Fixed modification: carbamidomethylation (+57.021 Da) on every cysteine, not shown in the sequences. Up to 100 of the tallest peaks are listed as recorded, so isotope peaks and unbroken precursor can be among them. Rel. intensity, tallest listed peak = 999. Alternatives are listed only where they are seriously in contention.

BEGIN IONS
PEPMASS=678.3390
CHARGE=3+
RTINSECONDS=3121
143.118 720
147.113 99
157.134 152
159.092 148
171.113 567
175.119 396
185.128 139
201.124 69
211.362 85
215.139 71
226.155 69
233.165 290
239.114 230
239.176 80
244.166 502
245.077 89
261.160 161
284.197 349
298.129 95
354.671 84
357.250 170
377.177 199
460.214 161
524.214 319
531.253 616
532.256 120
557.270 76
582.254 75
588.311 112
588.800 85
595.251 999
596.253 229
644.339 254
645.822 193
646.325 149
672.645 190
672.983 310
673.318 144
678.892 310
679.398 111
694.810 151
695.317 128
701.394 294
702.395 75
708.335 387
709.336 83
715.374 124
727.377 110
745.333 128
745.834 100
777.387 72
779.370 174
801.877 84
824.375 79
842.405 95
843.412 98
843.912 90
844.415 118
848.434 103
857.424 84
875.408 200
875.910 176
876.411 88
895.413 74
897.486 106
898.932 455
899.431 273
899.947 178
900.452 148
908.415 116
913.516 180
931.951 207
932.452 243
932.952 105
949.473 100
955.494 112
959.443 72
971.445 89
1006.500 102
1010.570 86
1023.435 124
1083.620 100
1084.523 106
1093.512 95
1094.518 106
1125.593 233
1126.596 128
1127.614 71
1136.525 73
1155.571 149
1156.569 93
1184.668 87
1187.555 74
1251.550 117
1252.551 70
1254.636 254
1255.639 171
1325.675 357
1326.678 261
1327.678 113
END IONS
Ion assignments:
ion	m/z
y1	175.119
y3	377.177
y4	524.214
y5	595.251
y5++	298.129
y6	708.335
y6++	354.671
y7	779.370
y8	908.415
y9	1023.435
y10	1136.525
y11	1251.550
y12++	694.810
y13++	745.333
y14++	801.877
y15++	875.408
y16++	931.951
b2	171.113
b3	284.197
b8	897.486
b9	1010.570
b10	1125.593
b11	1254.636
b12	1325.675
y4-CH4SO	460.214
y5-CH4SO	531.253
y6-CH4SO	644.339
y7-CH4SO	715.374
y8-CH4SO	844.415
y9-CH4SO	959.443
y11-CH4SO	1187.555
y15-CH4SO++	843.412
y16-CH4SO++	899.947
a2	143.118
internal-AI-CO	157.134
internal-AI	185.128
internal-IT	215.139
internal-LF-CO	233.165
internal-TH	239.114
internal-DE	245.077
internal-LF	261.160
y5-CH4SO M+1	532.256
y5 M+1	596.253
y12++ M+1	695.317
y6 M+1	709.336
y13++ M+1	745.834
y15-CH4SO++ M+1	843.912
y15++ M+1	875.910
y15++ M+2	876.411
y16-CH4SO++ M+1	900.452
y16++ M+1	932.452
y16++ M+2	932.952
b10 M+1	1126.596
y11 M+1	1252.551
b11 M+1	1255.639
b12 M+1	1326.678
b12 M+2	1327.678
Candidates:
  AVLFITHDLDEAIAM(ox)SDR, probability 0.99
Elemental formula: C88H141N23O30S | Theoretical neutral mass: 2031.9935 Da | Mass error: +0.8 ppm | Share of listed intensity explained: 66% | Neutral mass: 2031.995 Da | Order not fixed by the main ion series: A1-V2, S16-D17

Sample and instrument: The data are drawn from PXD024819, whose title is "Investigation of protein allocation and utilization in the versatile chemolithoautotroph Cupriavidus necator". In terms of species, the sample is from Cupriavidus necator H16. Sample details: strain: H16 (DSM 428); genome: GCA_000009285.2; material: whole cells; setting: chemostat steady state; medium: minimal medium, ammonium limitation (fructose carbon source); dilution rate: 0.20 per hour. The peptides come from proteins digested with trypsin. The instrument in this experiment was Q Exactive HF; ions were fragmented by HCD.